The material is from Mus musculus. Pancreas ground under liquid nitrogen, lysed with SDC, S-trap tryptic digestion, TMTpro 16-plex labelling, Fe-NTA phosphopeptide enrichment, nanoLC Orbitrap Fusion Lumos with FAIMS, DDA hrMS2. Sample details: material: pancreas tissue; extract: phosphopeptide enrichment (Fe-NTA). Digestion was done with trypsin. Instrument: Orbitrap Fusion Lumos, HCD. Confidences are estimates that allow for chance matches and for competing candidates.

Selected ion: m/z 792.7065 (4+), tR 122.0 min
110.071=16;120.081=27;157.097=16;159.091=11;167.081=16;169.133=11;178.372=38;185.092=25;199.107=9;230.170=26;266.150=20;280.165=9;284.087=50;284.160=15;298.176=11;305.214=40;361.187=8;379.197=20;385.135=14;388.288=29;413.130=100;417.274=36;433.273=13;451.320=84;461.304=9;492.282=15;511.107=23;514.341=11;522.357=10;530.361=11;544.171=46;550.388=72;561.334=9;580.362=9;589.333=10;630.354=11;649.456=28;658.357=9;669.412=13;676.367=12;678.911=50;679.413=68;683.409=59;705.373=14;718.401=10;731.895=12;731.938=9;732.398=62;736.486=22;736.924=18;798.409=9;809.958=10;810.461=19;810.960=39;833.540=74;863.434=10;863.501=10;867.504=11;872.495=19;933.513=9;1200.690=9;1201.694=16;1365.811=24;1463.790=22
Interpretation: (+304.21)-QQS(+79.97)FGVK(+304.21)PPPSPLSPVPSVVK(+304.21) (high, 99%)
Mass error: -0.3 ppm | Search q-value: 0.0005 | Source protein: Ras association (RalGDS/AF-6) and pleckstrin homology domains 1 (Raph1, F2Z3U3) | Precursor neutral mass: 3166.797 Da
Interpreted peaks: 451.320 is y1, 833.540 is y5, 550.388 is y2, 732.398 is b7 2+, 683.409 is b7-H3PO4 2+, 305.214 is cleaved tag, 417.274 is y5 2+, 649.456 is y3, 120.081 is immonium F, 1365.811 is b7-H3PO4, 1463.790 is b7, 736.486 is y4, 266.150 is internal SPV-H2O, 379.197 is internal PPPS, 284.160 is internal SPV, 492.282 is internal PPSPL, 433.273 is b1, 298.176 is internal SPL, 630.354 is b3-H3PO4, 589.333 is internal PPPSPL, 561.334 is b2, 731.938 is b8-H3PO4 2+, 933.513 is b6-H3PO4, 280.165 is internal SPL-H2O